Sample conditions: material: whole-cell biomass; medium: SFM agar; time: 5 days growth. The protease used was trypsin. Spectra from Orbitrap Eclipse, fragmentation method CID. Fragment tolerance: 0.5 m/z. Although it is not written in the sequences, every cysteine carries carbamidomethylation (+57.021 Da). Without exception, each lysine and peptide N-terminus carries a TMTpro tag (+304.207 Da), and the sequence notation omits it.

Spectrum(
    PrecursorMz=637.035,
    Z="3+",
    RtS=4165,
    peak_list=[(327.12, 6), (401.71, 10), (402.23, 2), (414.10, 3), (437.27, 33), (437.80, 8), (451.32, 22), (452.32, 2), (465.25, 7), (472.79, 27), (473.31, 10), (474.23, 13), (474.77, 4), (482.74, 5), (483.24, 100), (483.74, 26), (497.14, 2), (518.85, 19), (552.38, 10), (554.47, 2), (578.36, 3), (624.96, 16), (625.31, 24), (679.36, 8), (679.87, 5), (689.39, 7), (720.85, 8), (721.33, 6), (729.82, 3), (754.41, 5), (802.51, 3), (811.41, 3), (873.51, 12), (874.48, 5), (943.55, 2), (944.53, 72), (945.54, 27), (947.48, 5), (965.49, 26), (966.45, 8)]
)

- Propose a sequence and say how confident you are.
  GVIDIAAPGGDSTK
Confidence: very strong, 99%

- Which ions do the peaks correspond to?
  401.71 b5++
437.27 b6++
451.32 y1
452.32 y1 isotope
472.79 b7++
474.23 y7-H2O++
483.24 y7++
518.85 y8++
552.38 y2
554.47 y9++
578.36 b10++
679.36 b12++
689.39 b4
720.85 b13-H2O++
729.82 b13++
754.41 y4
802.51 b5
811.41 y5
873.51 b6
874.48 b6 isotope
944.53 b7
945.54 b7 isotope
947.48 y7-H2O
965.49 y7
966.45 y7 isotope

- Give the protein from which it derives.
  Secreted subtilisin-like protease (KY5_1732, A0A291Q4P7), residues 401 to 414.

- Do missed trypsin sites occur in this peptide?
  It has none.